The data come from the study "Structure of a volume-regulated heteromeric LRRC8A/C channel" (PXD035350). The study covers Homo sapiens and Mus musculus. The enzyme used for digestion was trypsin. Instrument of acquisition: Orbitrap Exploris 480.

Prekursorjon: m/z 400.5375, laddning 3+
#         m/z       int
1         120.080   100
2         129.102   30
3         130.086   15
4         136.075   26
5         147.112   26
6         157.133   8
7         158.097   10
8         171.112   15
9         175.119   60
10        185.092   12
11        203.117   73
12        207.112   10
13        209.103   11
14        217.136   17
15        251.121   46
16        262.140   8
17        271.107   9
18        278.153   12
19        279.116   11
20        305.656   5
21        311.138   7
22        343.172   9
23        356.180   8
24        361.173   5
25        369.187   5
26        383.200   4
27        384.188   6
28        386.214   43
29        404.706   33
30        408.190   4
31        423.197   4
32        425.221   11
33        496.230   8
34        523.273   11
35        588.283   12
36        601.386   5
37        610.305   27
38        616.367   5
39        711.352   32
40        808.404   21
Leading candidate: FMLPTSHPNR - 99%
Mods: none
Molecular formula: C53H82N16O14S
Calculated mass: 1198.5917 Da
Share of listed intensity explained: 54%
Cleavages seen: 7 of 9
Termini: one end was not made by the enzyme
Residues whose order the peaks leave open: F1-M2, P8-N9
Peaks accounted for:
y1	175.119
y3	386.214
y4	523.273
y4²⁺	262.140
y5	610.305
y5²⁺	305.656
y6	711.352
y6²⁺	356.180
y7	808.404
y7²⁺	404.706
b2	279.116
y3-NH3	369.187
a2	251.121
int. PTSH	423.197
immonium F	120.080